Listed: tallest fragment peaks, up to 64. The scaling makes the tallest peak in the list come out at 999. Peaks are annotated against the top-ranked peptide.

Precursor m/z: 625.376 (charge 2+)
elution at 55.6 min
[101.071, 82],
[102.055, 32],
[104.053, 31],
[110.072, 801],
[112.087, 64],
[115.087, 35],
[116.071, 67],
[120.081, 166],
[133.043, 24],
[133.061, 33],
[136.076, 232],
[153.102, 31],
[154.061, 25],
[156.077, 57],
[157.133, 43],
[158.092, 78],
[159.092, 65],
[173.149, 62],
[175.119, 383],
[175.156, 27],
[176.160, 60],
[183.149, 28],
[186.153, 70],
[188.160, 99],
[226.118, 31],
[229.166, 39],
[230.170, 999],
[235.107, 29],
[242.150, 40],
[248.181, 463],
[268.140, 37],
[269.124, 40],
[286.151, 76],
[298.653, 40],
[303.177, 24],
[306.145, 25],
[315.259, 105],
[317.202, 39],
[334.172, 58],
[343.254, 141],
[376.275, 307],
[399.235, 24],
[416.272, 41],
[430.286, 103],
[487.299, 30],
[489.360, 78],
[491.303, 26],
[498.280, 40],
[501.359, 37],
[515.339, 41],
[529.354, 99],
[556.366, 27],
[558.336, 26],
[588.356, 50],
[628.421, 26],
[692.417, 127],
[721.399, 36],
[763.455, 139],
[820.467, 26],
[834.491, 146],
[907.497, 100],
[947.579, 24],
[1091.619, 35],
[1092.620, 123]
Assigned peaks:
y1 +R	175.119
y2 +Q	303.177
y4 +AL	487.299
y5 +A	558.336
y6 +Y	721.399
y7 +V	820.467
y8 +S	907.497
b1 +(tmt)-L	343.254
b2 +S	430.286
b3 +V	529.354
b4 +Y	692.417
b5 +A	763.455
b6 +A	834.491
b7 +L	947.579
y1-NH3	158.092
y2-NH3	286.151
y3-NH3	399.235
a1	315.259
a3	501.359
int. YAA	306.145
imm. Q	101.071
imm. R-NH3	112.087
imm. Y	136.076
intact tag	230.170
Likeliest peptide: (tmt)-LSVYAALQR 0.99
PTMs: a TMT 6/10/11-plex tag on the N-terminus
Calculated monoisotopic mass: 1248.7393 Da
Share of listed intensity explained: 48%
Bond coverage: 8 of 8
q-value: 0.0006
Protein match: Plectin (PLEC, Q15149)
Residues: 2847-2855
Organism: Homo sapiens
Observed mass: 1248.737 Da
Stretches of unproven order: none

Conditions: Sample species: Homo sapiens. Lenticule stroma pooled, SDT lysis, FASP trypsin digestion, TMT labelling (6 channels), high-pH reversed-phase fractionation; nano-LC C18, Q Exactive positive mode, data-dependent top-10 HCD. Conditions of this sample: run type: fraction series; material: corneal stroma tissue (surgical lenticule); clinical group: myopia; tmt channels: low myopia (3 pools) and high myopia (3 pools); fraction: fraction 14. Proteolytic enzyme: trypsin. Precursors were fragmented using HCD; instrument: Q Exactive.